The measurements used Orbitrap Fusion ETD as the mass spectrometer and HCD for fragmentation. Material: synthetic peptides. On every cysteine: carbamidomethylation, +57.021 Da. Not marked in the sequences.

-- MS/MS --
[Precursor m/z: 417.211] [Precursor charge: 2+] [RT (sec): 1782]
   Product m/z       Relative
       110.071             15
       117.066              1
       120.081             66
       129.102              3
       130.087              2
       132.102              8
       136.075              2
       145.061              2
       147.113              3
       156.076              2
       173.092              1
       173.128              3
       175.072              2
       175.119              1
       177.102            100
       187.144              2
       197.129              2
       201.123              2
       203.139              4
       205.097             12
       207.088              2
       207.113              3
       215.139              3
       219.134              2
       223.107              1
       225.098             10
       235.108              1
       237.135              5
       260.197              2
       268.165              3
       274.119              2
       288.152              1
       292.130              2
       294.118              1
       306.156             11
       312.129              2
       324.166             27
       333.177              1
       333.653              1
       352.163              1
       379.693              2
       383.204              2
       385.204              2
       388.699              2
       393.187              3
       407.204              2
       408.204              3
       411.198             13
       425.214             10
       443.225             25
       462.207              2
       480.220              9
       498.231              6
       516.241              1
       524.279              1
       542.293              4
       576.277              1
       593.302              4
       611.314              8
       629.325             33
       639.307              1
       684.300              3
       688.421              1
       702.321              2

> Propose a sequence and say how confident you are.
GFSVHSSL
Certainty: near certain
Not ruled out: none in contention

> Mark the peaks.
110.071 is Imm-H, 120.081 is Imm-F, 132.102 is y1, 175.072 is int(SS), 177.102 is a2, 201.123 is y2-H2O, 205.097 is b2, 207.088 is int(HS-H2O), 207.113 is int(FS-CO), 219.134 is y2, 225.098 is int(HS), 235.108 is int(FS), 237.135 is int(VH), 274.119 is b3-H2O, 288.152 is y3-H2O, 292.130 is b3, 294.118 is int(HSS-H2O), 306.156 is int(SVH-H2O), 312.129 is int(HSS), 324.166 is int(SVH), 379.693 is y7-H2O++, 388.699 is y7++, 408.204 is p-H2O++, 411.198 is int(SVHS), 425.214 is y4-H2O, 443.225 is y4, 524.279 is y5-H2O, 542.293 is y5, 611.314 is y6-H2O, 629.325 is y6, 702.321 is b7

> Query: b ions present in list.
b2, b3 and b7.